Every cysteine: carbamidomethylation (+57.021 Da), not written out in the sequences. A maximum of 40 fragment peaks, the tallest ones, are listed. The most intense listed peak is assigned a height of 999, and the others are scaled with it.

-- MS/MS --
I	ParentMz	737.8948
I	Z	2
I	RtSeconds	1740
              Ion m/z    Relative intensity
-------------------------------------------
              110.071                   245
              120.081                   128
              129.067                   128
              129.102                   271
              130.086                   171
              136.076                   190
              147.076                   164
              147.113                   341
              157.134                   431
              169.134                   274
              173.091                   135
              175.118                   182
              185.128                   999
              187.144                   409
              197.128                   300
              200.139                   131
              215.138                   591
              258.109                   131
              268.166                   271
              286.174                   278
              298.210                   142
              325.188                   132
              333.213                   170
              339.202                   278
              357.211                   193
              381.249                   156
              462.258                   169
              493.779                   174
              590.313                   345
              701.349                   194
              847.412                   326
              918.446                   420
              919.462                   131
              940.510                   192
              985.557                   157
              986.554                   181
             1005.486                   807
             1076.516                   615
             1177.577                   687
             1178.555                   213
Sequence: LAITASAEQGAESVK
Conf.: high
Lower-ranked matches: nothing close
Formula: C62H107N17O24 | Theoretical neutral mass: 1473.7675 Da | Intensity explained: 76% | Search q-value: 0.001 | Measured neutral mass: 1473.775 Da
Peak labels: b2 at 185.13, y10 at 1005.49, y12 at 1177.58, y11 at 1076.52, IT internal at 215.14, a2 at 157.13, y9 at 918.45, IT-28 internal at 187.14, y6 at 590.31, y1 at 147.11, y8 at 847.41, IT-18 internal at 197.13, AIT internal at 286.17, y1-18 at 129.10, AIT-18 internal at 268.17, y7-17 at 701.35, AITA internal at 357.21, y1-17 at 130.09, y3 at 333.21, y4 at 462.26, b4-18 at 381.25, b3 at 298.21, TA internal at 173.09, EQ internal at 258.11, GA internal at 129.07

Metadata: Proteolytic enzyme: trypsin. For these measurements the instrument was Q Exactive and fragmentation was done by HCD.